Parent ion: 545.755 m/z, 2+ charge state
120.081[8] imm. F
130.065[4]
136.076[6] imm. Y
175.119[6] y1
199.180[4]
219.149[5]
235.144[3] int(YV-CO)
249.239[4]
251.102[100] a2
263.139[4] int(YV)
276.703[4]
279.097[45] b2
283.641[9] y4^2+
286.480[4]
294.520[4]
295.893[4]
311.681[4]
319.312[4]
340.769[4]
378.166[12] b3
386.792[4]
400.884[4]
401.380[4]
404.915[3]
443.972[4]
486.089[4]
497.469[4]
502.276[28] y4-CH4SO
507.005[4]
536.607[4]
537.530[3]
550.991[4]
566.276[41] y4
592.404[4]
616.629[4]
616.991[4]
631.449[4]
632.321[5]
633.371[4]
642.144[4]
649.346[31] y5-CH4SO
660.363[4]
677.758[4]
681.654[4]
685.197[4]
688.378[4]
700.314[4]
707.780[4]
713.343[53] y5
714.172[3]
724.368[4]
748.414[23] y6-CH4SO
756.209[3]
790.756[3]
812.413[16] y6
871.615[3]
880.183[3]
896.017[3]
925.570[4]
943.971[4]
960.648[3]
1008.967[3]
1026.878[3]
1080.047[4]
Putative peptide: DYVFPM[+15.9949]FR, probability 99%
Modified residues: oxidation on M6 | Formula: C52H71N11O13S | Matched intensity: 68% | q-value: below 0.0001 | From protein: argininosuccinate synthase (CHLRE_09g416050v5, A8J506) | Residues: 108-115 | Protein's organism: Chlamydomonas reinhardtii | Measured neutral mass: 1089.495 Da

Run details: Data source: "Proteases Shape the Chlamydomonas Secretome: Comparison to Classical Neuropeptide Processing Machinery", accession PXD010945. Biological source: Chlamydomonas reinhardtii. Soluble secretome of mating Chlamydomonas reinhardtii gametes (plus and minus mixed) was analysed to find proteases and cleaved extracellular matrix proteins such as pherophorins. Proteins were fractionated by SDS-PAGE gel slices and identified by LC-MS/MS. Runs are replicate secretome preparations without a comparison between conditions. Conditions of this sample: material: soluble secretome of mating gametes; extract: SDS-PAGE gel slice, tryptic digest. Protease for the digest: trypsin. Source instrument: Orbitrap Fusion.